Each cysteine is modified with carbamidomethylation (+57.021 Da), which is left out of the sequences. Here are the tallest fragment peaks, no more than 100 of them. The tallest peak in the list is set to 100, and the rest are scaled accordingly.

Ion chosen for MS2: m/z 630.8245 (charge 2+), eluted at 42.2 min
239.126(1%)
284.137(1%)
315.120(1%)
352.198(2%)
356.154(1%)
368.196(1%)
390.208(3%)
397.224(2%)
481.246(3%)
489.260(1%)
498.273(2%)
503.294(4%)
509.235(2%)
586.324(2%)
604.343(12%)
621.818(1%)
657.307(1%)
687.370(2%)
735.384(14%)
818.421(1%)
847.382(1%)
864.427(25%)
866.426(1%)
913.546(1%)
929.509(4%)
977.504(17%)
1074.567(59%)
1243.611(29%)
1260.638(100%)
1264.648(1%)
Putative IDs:
1) WPIEMTLTNR - 0.99
Calculated mass: 1259.6332 Da
Intensity explained: 82%
Bonds covered: 7 of 9
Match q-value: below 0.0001
Precursor neutral mass: 1259.634 Da
Interpreted peaks: {"y3 +TNR": 390.208, "y4 +L": 503.294, "y5 +T": 604.343, "y6 +M": 735.384, "y6²⁺": 368.196, "y7 +E": 864.427, "y8 +I": 977.504, "y8²⁺": 489.260, "y9 +P": 1074.567, "b2 +WP": 284.137, "b3 +I": 397.224, "b5 +EM": 657.307, "precursor-H2O²⁺": 621.818, "precursor": 1260.638}

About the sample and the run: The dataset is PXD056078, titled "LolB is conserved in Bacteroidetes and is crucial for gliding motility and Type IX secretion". Taxonomy: Flavobacterium johnsoniae. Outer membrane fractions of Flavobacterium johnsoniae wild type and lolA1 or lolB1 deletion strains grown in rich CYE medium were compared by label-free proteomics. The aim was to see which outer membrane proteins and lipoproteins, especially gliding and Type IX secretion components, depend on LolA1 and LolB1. The protease here was trypsin. Measurements were performed with timsTOF Pro as the instrument.